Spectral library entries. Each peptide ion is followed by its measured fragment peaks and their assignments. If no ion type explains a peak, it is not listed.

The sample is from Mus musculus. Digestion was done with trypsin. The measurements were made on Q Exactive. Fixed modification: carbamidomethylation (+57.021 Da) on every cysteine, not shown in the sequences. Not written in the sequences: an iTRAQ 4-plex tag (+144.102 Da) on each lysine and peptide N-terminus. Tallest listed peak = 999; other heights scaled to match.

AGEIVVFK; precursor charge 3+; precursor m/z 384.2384
120.08	241	imm(F)
145.11	129	intact tag
188.15	27	a(1)
216.15	68	b(1)
273.17	50	b(2)
291.21	547	y(1)
374.22	203	a(3)
402.21	999	b(3)
438.28	522	y(2)
487.30	135	a(4)
515.29	417	b(4)
537.35	137	y(3)
614.36	71	b(5)
Est. probability: 99%

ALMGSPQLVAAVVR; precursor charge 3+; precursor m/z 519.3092
145.11	484	intact tag
175.12	526	y(1)
329.23	233	b(2)
444.29	362	y(4)
515.33	999	y(5)
517.29	287	b(4)
586.31	604	b(5)-H2O
604.33	773	b(5)
614.40	876	y(6)
727.48	494	y(7)
829.44	462	b(7)
Est. probability: 99%